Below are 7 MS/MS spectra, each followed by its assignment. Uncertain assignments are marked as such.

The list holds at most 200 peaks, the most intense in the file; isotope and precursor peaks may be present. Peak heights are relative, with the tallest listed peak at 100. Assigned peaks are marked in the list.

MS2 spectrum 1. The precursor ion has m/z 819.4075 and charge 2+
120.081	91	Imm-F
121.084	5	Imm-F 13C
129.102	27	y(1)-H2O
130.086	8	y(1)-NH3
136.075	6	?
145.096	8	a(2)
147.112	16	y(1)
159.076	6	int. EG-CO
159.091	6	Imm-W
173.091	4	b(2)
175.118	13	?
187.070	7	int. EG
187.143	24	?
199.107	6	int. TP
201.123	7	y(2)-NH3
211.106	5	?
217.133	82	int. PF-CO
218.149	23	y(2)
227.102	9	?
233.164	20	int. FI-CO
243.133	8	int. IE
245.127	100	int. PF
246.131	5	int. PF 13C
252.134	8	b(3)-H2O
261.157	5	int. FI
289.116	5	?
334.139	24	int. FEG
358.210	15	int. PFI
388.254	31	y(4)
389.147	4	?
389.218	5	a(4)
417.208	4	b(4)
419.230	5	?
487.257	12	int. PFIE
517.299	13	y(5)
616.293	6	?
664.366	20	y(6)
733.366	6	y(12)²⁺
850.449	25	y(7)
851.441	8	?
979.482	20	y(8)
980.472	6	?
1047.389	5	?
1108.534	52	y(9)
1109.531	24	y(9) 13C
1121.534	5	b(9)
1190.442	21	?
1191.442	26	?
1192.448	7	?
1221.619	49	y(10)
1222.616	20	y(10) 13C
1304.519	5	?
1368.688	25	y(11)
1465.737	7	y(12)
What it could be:
* ATPFIEEWFEGIAK (0.90)
Theoretical neutral mass: 1636.8137 Da
Bonds covered: 11 of 13

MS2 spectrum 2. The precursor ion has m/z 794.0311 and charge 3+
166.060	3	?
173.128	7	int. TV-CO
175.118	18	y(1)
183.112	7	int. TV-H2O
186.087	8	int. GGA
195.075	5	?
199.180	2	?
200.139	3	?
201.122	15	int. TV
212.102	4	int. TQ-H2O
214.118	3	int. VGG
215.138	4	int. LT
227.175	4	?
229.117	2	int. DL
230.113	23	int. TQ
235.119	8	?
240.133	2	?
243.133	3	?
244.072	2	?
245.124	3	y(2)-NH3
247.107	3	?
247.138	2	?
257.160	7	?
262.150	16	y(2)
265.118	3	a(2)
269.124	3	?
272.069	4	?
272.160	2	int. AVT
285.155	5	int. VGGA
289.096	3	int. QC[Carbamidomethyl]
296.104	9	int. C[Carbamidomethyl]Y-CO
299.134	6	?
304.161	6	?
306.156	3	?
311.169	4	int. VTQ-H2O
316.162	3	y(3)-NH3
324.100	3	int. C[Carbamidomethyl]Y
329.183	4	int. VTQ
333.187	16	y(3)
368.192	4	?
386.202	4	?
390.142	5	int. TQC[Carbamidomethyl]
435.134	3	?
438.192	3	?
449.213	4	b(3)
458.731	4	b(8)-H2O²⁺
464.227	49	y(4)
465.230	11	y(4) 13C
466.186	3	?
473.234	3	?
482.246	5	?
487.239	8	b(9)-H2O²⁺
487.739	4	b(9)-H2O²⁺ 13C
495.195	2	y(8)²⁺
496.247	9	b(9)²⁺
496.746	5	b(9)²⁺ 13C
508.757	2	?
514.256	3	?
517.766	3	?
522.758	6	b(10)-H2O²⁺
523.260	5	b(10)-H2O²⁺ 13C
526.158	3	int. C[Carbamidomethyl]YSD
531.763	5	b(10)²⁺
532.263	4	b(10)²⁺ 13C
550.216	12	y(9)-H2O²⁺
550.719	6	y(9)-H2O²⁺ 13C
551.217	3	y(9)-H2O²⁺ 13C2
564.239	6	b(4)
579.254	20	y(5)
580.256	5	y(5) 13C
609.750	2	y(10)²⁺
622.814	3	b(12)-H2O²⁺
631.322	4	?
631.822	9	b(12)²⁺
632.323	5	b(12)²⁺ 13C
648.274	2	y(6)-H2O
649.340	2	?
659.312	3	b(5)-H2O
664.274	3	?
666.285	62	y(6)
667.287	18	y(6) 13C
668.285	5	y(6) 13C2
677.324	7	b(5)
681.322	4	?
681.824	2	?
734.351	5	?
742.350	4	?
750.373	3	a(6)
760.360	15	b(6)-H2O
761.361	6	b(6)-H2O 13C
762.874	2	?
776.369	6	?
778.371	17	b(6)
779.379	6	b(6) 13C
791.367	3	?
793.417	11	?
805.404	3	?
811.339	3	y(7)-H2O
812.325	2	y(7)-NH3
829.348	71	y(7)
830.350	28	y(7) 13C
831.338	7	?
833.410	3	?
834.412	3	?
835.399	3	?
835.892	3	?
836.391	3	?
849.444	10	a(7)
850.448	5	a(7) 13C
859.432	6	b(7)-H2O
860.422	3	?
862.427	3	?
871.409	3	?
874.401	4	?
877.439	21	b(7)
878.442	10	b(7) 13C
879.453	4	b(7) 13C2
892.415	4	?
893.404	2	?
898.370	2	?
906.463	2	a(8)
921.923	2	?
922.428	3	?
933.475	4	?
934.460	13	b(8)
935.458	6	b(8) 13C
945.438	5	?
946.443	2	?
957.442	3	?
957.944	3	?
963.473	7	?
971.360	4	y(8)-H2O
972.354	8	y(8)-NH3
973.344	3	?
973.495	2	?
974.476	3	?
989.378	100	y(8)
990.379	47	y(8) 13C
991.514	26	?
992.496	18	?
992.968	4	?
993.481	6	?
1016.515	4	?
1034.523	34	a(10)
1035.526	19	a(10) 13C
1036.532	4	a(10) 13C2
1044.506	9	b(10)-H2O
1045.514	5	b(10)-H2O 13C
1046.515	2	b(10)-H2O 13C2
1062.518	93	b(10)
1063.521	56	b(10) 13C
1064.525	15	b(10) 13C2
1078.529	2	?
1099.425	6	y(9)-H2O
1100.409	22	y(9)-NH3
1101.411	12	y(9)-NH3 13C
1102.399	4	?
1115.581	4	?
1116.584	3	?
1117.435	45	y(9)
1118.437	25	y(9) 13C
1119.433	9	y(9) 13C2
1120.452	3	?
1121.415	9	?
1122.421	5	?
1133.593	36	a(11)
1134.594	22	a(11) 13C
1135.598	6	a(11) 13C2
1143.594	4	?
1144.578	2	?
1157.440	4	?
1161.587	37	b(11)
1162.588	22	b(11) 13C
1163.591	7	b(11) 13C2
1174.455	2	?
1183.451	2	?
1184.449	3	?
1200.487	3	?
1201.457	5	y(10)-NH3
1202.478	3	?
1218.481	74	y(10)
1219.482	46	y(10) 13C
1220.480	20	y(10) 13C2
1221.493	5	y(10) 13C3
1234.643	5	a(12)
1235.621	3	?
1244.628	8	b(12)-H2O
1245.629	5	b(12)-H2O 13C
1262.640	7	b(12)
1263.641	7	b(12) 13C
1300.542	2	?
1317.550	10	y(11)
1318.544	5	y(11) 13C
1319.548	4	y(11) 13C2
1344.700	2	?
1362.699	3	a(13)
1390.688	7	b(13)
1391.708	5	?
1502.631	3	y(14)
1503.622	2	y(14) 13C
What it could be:
* EYRDLTVGGAVTQC[Carbamidomethyl]YSDMASR with an M+1 precursor (0.99)
Theoretical neutral mass: 2378.0631 Da
Bonds covered: 18 of 20
Protein match: 60S ribosomal protein L18a (AaeL_AAEL006785, A0A1S4FEM4)

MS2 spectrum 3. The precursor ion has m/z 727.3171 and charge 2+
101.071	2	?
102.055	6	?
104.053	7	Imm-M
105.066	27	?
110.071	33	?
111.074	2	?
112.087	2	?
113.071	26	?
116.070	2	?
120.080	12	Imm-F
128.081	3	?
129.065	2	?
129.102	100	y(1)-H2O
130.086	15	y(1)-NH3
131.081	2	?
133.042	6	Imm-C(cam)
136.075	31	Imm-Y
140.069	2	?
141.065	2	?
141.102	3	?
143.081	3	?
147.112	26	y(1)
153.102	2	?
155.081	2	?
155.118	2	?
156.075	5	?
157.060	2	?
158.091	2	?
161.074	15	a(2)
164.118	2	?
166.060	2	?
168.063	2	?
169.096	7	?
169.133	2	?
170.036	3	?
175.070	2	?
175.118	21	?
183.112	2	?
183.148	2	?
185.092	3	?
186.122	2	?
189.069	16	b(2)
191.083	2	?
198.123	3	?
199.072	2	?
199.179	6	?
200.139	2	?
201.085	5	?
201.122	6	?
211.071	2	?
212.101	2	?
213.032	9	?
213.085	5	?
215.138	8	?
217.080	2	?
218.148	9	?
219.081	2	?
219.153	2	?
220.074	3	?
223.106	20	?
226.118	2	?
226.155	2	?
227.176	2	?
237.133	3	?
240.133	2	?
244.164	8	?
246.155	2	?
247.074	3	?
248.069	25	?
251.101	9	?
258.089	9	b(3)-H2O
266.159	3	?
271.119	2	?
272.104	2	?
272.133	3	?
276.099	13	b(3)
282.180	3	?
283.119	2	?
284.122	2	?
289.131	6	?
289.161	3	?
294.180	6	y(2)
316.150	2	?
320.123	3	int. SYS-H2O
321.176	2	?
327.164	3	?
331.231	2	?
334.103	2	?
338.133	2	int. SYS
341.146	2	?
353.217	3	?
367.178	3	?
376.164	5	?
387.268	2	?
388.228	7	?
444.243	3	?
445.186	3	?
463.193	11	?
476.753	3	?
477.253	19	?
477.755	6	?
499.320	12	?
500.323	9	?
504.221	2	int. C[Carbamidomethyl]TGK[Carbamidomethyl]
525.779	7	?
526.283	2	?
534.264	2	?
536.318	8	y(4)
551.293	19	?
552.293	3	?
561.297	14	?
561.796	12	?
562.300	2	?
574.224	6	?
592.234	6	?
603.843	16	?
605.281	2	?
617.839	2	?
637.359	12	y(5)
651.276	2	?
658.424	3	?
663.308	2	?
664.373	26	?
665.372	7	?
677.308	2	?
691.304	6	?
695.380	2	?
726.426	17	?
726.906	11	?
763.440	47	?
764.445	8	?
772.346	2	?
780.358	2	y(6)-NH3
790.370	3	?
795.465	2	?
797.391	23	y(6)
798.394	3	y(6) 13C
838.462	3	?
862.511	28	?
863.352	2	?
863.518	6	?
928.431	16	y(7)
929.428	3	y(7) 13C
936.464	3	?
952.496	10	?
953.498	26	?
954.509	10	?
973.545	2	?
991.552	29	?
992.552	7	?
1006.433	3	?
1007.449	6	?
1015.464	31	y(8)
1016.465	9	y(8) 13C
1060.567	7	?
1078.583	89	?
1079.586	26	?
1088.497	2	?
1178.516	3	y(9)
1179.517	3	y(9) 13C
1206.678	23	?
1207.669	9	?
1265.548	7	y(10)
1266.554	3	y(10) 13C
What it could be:
* GMSYSMC[Carbamidomethyl]TGK[Carbamidomethyl]FK (0.75)

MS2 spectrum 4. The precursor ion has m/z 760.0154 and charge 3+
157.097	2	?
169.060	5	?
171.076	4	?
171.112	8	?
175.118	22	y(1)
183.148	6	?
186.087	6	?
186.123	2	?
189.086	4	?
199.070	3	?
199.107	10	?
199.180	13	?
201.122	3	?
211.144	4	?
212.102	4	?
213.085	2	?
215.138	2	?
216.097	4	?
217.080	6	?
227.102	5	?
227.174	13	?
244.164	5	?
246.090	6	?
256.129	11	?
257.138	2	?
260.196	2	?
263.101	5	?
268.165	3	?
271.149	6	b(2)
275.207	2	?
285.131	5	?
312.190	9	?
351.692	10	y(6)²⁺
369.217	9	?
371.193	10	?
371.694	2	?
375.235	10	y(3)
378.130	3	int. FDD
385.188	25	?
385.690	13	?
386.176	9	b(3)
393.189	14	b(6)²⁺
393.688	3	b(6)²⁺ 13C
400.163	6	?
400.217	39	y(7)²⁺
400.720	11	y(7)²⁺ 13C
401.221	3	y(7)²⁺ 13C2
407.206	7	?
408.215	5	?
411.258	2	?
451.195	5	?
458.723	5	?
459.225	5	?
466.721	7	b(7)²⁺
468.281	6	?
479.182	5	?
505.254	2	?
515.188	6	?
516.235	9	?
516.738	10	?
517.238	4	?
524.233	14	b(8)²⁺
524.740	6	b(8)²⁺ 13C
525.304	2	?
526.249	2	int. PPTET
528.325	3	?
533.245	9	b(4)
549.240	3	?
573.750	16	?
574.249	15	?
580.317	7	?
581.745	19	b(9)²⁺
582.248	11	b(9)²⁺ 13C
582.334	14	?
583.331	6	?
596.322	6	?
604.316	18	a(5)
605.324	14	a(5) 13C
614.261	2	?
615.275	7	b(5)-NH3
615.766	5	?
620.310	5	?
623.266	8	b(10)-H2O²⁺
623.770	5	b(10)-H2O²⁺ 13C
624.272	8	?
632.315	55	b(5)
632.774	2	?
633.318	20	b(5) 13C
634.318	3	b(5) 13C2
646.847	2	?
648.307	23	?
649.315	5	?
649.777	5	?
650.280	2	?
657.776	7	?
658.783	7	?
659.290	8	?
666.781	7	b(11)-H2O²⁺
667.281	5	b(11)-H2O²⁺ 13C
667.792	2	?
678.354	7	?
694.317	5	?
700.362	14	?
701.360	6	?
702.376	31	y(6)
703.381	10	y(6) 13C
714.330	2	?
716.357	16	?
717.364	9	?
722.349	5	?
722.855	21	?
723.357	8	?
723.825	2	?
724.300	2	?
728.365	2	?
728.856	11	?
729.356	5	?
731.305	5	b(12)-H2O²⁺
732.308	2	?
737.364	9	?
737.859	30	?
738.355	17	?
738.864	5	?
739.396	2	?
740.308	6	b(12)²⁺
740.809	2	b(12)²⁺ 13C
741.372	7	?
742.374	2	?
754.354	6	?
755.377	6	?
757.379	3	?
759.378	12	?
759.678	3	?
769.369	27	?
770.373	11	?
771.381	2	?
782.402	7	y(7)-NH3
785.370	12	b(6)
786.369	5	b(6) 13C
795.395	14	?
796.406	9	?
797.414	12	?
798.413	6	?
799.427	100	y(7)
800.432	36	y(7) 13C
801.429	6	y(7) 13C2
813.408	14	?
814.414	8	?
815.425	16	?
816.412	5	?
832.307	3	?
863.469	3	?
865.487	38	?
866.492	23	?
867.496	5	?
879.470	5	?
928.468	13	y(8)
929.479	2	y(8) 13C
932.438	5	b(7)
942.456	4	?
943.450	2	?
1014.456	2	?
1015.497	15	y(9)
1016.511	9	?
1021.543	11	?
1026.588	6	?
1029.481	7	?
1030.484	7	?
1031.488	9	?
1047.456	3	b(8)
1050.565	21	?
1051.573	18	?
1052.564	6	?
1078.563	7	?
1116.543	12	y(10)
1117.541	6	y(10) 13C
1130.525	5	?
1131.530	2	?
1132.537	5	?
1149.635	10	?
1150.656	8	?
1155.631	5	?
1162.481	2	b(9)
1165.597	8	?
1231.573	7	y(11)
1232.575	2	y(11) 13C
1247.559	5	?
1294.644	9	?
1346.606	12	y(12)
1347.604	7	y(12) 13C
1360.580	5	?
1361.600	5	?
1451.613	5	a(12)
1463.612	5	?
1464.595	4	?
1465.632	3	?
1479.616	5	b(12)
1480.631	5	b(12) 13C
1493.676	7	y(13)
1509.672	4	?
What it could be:
* NRDFVH[Oxidation]FDDTSEPPTETVR (0.70)

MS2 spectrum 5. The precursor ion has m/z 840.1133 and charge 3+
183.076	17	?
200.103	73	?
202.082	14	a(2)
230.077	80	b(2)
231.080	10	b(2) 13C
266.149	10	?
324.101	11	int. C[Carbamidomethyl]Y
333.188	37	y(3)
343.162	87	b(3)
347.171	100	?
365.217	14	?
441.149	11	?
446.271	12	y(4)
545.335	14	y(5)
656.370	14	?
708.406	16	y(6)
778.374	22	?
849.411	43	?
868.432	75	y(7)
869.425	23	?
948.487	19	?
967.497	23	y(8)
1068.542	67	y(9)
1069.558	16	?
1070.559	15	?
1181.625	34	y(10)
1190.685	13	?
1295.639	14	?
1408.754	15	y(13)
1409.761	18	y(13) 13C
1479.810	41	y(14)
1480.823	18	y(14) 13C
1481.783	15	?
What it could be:
* NDIPMTGPLVAGGLLTVC[Carbamidomethyl]YVLTGR with an M+1 precursor (0.99)
Theoretical neutral mass: 2516.3131 Da
Bonds covered: 12 of 23

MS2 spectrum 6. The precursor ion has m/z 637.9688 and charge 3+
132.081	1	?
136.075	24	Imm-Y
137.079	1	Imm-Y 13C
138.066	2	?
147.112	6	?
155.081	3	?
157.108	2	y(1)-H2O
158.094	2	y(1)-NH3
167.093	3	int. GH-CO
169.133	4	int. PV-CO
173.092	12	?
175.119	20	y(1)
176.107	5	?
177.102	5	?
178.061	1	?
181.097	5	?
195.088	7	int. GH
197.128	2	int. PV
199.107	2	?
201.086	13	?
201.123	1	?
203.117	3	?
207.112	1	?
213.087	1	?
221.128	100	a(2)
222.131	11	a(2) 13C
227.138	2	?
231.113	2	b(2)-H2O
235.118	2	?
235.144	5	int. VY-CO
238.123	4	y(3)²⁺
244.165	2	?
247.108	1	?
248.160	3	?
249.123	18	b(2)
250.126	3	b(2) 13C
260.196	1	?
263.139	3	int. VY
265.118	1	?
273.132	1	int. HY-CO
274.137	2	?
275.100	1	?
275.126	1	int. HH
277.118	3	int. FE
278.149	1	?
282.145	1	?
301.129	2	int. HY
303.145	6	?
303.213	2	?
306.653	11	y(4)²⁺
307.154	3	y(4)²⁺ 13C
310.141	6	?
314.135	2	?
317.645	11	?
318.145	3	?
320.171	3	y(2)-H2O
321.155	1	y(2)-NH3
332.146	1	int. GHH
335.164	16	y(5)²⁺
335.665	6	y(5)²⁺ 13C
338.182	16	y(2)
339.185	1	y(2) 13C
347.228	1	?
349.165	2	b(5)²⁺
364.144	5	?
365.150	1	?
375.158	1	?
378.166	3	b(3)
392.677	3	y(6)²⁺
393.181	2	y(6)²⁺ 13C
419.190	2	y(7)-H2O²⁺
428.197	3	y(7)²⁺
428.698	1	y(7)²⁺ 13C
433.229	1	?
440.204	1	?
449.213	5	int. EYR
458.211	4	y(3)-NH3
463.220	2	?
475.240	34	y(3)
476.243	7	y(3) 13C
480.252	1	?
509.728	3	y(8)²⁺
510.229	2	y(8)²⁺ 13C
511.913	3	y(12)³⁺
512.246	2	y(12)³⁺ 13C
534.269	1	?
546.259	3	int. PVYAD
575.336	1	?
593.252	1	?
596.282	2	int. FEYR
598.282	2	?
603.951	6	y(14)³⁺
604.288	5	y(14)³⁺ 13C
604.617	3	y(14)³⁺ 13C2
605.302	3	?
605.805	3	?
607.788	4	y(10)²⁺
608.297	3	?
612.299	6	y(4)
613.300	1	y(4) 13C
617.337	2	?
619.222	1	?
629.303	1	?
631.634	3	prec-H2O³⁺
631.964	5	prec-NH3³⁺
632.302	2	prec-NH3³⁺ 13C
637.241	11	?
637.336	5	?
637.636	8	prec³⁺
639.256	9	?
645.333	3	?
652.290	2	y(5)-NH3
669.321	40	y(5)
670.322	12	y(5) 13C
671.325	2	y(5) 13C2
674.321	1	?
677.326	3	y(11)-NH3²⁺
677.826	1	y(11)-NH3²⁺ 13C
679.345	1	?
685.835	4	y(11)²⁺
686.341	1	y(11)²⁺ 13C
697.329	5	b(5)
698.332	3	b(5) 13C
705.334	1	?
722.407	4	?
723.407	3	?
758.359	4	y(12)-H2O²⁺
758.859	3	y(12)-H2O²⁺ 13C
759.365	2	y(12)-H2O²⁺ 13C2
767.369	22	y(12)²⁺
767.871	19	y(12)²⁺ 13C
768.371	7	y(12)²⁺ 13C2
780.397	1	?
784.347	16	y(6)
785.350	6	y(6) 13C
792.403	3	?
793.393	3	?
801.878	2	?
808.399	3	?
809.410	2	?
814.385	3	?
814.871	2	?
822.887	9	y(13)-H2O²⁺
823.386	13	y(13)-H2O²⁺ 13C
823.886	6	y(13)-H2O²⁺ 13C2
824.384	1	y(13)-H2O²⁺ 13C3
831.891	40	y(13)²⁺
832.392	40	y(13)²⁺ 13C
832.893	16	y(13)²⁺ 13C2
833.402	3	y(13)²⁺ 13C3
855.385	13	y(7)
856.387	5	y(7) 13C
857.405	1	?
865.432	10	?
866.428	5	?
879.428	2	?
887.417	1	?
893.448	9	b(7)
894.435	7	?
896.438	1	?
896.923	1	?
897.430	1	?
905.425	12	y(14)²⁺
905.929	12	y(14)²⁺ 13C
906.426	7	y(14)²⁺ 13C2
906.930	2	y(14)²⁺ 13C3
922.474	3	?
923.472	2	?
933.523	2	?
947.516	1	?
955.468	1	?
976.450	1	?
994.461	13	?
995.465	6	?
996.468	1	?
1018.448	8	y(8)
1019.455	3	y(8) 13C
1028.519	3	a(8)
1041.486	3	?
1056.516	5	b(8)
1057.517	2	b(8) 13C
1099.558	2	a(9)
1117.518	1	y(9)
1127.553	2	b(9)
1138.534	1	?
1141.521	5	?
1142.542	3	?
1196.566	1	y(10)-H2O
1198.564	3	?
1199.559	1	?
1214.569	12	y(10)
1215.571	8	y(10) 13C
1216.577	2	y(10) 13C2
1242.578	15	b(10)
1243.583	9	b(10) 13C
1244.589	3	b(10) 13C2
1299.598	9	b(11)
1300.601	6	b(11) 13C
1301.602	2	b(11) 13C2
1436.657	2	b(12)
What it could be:
* TFEYRPVYADGHHYR with an M+1 precursor (0.99)
Theoretical neutral mass: 1909.8860 Da
Bonds covered: 14 of 14

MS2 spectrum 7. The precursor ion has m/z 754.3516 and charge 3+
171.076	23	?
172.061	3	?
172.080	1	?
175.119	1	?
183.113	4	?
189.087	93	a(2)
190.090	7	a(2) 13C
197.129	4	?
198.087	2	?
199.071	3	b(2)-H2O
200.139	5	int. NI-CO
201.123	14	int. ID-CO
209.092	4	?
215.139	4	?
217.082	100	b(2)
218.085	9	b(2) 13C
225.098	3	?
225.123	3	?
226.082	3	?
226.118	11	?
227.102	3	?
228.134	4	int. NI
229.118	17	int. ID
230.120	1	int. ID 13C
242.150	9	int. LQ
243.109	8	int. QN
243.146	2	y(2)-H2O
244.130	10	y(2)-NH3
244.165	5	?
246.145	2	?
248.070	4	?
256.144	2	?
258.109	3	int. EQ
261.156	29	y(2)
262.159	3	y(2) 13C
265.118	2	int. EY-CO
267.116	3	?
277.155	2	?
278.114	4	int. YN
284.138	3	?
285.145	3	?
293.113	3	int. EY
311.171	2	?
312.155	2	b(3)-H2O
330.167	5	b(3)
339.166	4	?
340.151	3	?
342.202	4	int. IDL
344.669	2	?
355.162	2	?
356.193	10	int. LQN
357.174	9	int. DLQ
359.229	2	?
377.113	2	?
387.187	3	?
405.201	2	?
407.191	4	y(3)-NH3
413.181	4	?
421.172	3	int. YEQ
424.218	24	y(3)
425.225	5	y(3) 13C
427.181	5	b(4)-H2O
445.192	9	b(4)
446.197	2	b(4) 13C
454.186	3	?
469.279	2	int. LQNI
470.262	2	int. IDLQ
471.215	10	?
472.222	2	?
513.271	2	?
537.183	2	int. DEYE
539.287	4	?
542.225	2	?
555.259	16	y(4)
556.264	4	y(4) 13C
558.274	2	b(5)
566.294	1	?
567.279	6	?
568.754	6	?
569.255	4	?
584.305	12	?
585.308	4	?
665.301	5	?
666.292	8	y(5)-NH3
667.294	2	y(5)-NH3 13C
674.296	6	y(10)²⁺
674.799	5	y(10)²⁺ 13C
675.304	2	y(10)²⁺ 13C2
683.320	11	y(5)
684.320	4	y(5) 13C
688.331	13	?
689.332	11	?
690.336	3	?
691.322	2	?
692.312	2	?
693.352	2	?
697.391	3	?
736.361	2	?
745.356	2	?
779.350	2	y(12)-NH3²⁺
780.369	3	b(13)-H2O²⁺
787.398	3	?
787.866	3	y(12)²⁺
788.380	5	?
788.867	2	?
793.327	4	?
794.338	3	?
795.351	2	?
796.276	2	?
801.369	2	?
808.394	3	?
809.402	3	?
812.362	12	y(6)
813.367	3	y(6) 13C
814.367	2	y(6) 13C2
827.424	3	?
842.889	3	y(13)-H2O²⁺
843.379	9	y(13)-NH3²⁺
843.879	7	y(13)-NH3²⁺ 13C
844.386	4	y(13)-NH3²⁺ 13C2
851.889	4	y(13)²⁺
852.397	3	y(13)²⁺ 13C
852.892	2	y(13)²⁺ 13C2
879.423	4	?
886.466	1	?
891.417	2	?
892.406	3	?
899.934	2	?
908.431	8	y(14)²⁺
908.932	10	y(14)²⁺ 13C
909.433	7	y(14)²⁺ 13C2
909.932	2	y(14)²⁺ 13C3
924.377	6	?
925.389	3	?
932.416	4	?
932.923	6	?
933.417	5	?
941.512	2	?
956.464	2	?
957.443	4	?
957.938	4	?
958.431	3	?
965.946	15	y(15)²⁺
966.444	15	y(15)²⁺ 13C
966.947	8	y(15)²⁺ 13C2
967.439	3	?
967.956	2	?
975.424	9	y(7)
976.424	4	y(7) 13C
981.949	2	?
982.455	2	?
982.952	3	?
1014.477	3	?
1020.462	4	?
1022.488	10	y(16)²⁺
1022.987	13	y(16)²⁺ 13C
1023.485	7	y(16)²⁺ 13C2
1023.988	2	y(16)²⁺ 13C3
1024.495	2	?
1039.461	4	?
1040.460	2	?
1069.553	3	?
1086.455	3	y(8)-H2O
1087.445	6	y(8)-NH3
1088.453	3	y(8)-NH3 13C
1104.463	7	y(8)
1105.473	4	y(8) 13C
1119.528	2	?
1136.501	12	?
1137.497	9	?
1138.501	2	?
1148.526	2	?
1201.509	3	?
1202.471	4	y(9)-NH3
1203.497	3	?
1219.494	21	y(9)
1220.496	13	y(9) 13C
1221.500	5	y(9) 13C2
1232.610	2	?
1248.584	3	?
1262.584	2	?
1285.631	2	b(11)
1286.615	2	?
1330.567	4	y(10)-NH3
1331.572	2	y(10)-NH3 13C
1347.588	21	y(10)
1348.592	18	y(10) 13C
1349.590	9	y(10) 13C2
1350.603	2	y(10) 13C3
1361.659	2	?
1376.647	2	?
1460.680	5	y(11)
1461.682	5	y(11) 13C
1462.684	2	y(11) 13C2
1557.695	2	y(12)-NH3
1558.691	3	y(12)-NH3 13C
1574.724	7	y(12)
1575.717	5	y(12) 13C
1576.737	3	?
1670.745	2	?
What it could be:
* SEIDLQNIKDEYEQMYNK with an M+1 precursor (0.99)
Theoretical neutral mass: 2259.0365 Da
Bonds covered: 15 of 17

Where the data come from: The study's record names Aedes aegypti and Dengue virus. The proteins underwent trypsin digestion.